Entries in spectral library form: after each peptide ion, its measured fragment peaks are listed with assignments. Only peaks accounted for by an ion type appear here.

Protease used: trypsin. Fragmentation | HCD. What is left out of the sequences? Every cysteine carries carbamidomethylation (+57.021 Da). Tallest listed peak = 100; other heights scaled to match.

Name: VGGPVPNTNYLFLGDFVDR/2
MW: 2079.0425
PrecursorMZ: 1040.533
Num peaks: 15
175.119 23 y1
212.103 34 internal GGP
254.151 12 internal GPV
283.176 30 a4
311.171 25 b4
536.285 19 y4
590.254 10 internal PNTNY
708.333 20 y6
821.418 12 y7
835.908 10 y14^2+
836.414 14 b9
968.476 16 y8
1081.565 26 y9
1652.803 13 y14-H2O
1670.827 100 y14
Confidence: almost certain, 99%